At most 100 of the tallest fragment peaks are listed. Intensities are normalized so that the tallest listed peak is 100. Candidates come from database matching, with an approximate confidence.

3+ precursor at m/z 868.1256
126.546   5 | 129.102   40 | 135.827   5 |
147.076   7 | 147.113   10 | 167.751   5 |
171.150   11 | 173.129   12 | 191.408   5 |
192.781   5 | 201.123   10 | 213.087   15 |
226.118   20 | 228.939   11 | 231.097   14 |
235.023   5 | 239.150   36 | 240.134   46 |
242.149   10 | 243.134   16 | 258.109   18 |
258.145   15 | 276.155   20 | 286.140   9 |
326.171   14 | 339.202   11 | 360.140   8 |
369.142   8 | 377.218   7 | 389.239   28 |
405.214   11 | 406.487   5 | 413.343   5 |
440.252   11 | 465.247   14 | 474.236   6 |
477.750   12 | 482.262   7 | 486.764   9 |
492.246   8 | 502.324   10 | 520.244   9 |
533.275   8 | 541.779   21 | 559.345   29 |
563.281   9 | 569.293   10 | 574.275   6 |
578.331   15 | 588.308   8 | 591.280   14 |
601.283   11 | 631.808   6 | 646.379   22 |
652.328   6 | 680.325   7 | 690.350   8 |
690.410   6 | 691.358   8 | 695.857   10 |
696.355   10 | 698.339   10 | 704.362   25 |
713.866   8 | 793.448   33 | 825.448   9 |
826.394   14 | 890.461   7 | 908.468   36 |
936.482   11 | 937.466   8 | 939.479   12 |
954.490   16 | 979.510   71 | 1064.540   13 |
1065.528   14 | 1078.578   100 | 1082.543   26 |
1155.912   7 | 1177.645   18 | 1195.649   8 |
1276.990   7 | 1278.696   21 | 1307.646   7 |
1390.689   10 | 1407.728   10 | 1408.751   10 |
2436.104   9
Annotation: y1 +K at 147.11; y2 +E at 276.16; y3 +L at 389.24; y4 +L at 502.32; y5 +G at 559.35; y6 +S at 646.38; y7 +F at 793.45; y8 +D at 908.47; y9 +A at 979.51; y10 +V at 1078.58; y11 +V at 1177.65; y12 +T at 1278.70; y13 +E at 1407.73; b7 at 825.45; b8 +E at 954.49; b8^2 at 477.75; b9 +Q at 1082.54; b9^2 at 541.78; y1-H2O at 129.10; y2-H2O at 258.15; y8-H2O at 890.46; y13-NH3^2 at 695.86; b2-H2O at 239.15; b2-NH3 at 240.13; b4-NH3 at 465.25; b5-NH3 at 578.33; b8-H2O at 936.48; b8-NH3 at 937.47; b9-H2O at 1064.54; b9-NH3 at 1065.53; b11-NH3 at 1307.65; internal-TV-CO at 173.13; internal-TV at 201.12; internal-TE-H2O at 213.09; internal-PQ at 226.12; internal-TE at 231.10; internal-QI at 242.15; internal-LE at 243.13; internal-EQ at 258.11; internal-VAD at 286.14; internal-PQI at 339.20; internal-TEE at 360.14; internal-FSGL at 405.21; internal-PQIT at 440.25; internal-PQITE at 569.29; internal-PQITEE at 698.34; y13-NH3^2 M+1 at 696.36
Best match: QKPQITEEQLETVVADFSGLLEK [99%]
Modified residues: none
Chemical formula: C115H188N28O40
Calculated monoisotopic mass: 2601.3538 Da
Share of listed intensity explained: 73%
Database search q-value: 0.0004
Residues the ladder does not order: Q1-E7

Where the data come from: Digested with trypsin. MS used: Q Exactive.